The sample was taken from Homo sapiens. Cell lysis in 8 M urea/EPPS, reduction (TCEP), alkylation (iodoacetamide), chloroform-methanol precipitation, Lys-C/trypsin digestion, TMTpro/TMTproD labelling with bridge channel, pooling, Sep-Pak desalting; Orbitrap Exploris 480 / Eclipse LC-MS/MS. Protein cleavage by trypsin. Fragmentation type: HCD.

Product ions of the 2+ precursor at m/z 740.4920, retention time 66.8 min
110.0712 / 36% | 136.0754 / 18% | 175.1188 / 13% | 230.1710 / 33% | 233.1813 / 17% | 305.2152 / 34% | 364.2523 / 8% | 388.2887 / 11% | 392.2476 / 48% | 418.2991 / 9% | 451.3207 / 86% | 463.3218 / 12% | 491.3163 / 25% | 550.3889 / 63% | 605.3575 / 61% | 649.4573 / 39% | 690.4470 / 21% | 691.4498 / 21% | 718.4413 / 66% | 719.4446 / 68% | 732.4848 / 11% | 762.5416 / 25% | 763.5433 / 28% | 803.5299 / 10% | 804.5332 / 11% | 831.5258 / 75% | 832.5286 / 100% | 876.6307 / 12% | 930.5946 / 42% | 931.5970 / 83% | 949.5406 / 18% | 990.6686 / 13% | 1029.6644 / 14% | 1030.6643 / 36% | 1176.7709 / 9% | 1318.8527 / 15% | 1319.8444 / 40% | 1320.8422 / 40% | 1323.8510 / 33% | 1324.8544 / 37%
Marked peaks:
451.3207 → y1
831.5258 → b5
718.4413 → b4
550.3889 → y2
605.3575 → b3
392.2476 → b1
930.5946 → b6
649.4573 → y3
305.2152 → whole tag
491.3163 → b2
762.5416 → y4
690.4470 → a4
1029.6644 → b7
463.3218 → a2
803.5299 → a5
364.2523 → a1
Candidates, best first:
1. [TMTpro]-SVNLLVVK[TMTpro]	0.99
Modifications: a TMTpro tag on the N-terminus and a TMTpro tag on K8
Molecular formula: C56[13C]14H124N12[15N]4O17
Share of listed intensity explained: 47%
Bonds covered: 7 of 7
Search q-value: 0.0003
Species: Homo sapiens
Observed mass: 1478.969 Da